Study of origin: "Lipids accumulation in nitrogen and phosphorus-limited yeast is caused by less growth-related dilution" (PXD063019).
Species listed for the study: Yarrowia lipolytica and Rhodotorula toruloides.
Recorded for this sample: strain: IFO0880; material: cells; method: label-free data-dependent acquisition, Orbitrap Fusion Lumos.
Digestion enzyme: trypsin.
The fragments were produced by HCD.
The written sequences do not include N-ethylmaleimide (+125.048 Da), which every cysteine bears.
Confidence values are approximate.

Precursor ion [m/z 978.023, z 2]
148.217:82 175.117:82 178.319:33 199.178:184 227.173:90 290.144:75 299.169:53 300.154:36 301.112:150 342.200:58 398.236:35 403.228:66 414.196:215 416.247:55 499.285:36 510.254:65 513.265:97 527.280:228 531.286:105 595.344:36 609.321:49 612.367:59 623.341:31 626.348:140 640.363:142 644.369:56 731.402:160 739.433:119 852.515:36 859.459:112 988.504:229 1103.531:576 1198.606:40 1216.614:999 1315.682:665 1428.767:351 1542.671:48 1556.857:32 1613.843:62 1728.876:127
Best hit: IIDGQLVLDEQSLQIDR
Conf.: secure
PTMs: none; Calculated mass: 1954.0371 Da; Matched intensity: 90%; Bond coverage: 14 of 16; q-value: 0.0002
Annotated peaks: 175.117: y1, 199.178: a2, 227.173: b2, 290.144: y2, 299.169: int(GQL), 301.112: int(DGQ), 342.200: b3, 398.236: int(GQLV), 403.228: y3, 414.196: int(IDGQ), 499.285: a5, 510.254: b5-17, 527.280: b5, 531.286: y4, 612.367: a6, 623.341: b6-17, 640.363: b6, 644.369: y5, 731.402: y6, 739.433: b7, 852.515: b8, 859.459: y7, 988.504: y8, 1103.531: y9, 1198.606: y10-18, 1216.614: y10, 1315.682: y11, 1428.767: y12, 1613.843: y14, 1728.876: y15